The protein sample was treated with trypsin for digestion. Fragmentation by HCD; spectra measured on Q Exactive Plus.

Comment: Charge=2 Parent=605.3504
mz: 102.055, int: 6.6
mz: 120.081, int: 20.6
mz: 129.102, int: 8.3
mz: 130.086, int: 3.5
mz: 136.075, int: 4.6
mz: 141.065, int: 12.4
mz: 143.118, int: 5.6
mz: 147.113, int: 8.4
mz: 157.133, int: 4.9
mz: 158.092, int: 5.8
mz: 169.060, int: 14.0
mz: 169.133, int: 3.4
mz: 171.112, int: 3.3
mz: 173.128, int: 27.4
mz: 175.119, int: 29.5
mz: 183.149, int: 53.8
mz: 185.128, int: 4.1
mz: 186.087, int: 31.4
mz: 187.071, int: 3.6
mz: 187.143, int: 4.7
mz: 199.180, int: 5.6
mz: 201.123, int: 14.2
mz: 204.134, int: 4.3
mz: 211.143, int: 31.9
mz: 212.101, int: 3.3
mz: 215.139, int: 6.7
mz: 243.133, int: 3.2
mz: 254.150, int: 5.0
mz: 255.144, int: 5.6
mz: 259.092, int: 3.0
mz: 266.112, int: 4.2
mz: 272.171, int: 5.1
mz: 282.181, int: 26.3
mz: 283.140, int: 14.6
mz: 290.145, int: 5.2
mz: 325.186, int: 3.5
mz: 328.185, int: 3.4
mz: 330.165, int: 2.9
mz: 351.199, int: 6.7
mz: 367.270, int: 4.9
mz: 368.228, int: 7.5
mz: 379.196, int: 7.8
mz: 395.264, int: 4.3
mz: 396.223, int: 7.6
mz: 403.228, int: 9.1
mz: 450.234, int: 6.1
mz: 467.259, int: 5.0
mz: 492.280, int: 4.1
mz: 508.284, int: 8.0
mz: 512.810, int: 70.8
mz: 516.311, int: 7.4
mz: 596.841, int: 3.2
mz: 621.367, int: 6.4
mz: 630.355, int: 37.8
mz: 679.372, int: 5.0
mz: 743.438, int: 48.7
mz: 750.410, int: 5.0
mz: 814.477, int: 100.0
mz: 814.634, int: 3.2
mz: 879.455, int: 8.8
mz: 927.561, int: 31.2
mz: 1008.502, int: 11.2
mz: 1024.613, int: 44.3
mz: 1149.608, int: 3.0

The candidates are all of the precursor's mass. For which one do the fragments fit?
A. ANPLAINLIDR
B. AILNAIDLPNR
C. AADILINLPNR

The answer is A, ANPLAINLIDR.

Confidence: high
Assignments: 175.12 = y1 | 290.15 = y2 | 403.23 = y3 | 516.31 = y4 | 630.36 = y5 | 743.44 = y6 | 814.48 = y7 | 927.56 = y8 | 1024.61 = y9 | 512.81 = y9^2 | 186.09 = b2 | 283.14 = b3 | 396.22 = b4 | 467.26 = b5 | 169.06 = b2-NH3 | 266.11 = b3-NH3 | 379.20 = b4-NH3 | 450.23 = b5-NH3 | 158.09 = a2 | 255.14 = a3 | 368.23 = a4 | 596.84 = precursor-NH3^2 | 157.13 = internal LA-CO | 183.15 = internal PL-CO | 185.13 = internal LA | 211.14 = internal PL | 212.10 = internal NP | 282.18 = internal PLA | 325.19 = internal NPL | 395.26 = internal PLAI
Another precursor seems to contribute: SLEEELSFVR [z=2] - 201.12 = b2 | 330.17 = b3 | 508.28 = y4 | 621.37 = y5 | 750.41 = y6 | 879.46 = y7 | 1008.50 = y8